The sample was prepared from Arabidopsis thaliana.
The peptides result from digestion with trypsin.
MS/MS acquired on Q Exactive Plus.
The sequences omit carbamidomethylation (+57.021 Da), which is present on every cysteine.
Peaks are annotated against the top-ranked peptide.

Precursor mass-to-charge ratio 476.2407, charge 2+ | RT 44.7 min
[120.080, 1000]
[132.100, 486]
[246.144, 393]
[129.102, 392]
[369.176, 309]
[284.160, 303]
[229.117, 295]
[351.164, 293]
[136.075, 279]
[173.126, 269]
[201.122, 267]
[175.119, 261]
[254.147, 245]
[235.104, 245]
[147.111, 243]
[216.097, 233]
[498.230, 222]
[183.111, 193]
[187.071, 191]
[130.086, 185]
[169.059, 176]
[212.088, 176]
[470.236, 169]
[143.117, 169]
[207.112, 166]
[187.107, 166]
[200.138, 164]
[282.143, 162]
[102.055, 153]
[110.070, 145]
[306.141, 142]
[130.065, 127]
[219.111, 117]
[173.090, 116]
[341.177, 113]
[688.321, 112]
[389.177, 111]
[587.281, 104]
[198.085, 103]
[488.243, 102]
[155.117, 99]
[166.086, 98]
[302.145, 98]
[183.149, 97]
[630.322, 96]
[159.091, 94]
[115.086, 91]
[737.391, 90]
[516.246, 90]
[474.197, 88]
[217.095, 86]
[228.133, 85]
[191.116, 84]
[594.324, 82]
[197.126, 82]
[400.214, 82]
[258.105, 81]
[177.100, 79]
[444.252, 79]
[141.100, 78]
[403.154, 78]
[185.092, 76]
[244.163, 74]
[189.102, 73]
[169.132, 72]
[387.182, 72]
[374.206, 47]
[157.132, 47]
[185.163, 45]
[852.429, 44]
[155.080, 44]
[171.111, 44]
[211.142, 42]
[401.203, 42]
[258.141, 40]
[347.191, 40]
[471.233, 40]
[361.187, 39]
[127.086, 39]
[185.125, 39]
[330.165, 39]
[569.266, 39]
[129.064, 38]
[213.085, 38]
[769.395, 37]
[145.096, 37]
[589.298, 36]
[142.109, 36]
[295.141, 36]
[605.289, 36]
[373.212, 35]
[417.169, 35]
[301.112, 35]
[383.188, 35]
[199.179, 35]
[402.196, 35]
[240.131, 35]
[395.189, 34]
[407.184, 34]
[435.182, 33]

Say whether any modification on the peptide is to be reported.
No, none.

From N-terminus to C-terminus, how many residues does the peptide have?
The peptide is 9 residues long.

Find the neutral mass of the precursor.
950.467 Da, obtained as 2 × (m/z − 1.00728).

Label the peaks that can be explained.
132.100: y1 +I; 246.144: y2 +N; 347.191: y3 +T; 187.071: b2 +EG; 387.182: b4 +LS; 605.289: b6 +FA; 228.133: y2-H2O; 229.117: y2-NH3; 330.165: y3-NH3; 400.214: y4-H2O; 401.203: y4-NH3; 169.059: b2-H2O; 282.143: b3-H2O; 369.176: b4-H2O; 516.246: b5-H2O; 587.281: b6-H2O; 688.321: b7-H2O; 102.055: a1; 306.141: int(SFA); 120.080: Imm-F

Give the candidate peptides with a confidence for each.
#1 EGLSFATNI - 99%

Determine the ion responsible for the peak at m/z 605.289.
Ion b6 is the peak at m/z 605.289: the first 6 residues (EGLSFA), charge 1+.

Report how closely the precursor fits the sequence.
The calculated m/z is 476.2427, so the error is -4.3 ppm.